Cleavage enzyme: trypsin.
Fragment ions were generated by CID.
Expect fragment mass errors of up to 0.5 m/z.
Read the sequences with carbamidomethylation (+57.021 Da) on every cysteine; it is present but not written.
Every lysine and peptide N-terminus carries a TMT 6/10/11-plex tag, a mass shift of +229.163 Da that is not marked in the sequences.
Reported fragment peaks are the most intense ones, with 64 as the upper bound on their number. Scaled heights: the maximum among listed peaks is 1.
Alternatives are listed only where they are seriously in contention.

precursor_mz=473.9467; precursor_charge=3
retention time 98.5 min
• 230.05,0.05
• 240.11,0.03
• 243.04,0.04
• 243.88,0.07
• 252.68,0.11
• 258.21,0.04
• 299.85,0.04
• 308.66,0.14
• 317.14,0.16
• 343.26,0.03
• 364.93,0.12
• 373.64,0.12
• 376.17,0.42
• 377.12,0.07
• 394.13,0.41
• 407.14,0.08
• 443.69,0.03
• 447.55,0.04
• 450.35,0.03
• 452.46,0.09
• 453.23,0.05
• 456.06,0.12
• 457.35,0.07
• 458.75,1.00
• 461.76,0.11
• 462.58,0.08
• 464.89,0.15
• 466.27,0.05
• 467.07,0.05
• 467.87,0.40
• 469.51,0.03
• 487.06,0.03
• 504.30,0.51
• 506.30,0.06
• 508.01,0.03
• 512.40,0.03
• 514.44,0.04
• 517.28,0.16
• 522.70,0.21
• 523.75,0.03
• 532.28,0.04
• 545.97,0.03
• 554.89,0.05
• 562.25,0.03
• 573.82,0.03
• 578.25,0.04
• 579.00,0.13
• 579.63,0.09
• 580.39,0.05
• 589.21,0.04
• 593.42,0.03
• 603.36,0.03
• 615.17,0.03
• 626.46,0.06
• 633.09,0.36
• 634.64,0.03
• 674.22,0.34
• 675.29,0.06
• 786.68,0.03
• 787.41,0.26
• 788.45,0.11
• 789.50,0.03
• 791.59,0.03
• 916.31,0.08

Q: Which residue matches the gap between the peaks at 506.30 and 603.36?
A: The spacing of 97.06 matches proline (P), whose residue mass is 97.05.

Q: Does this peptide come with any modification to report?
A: No, none to report.

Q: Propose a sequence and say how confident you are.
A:
1. EFPALEQK, 99%

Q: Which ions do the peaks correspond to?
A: 252.68 [y_2²⁺] | 317.14 [y_3²⁺] | 373.64 [y_4²⁺] | 376.17 [y_1] | 377.12 [y_1 isotope] | 394.13 [b_5²⁺] | 458.75 [b_6²⁺] | 467.87 [prec-H2O³⁺] | 504.30 [y_2] | 506.30 [b_2] | 603.36 [b_3] | 633.09 [y_3] | 674.22 [b_4] | 675.29 [b_4 isotope] | 787.41 [b_5] | 788.45 [b_5 isotope] | 916.31 [b_6]

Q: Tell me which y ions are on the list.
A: y1, y2, y3 and y4.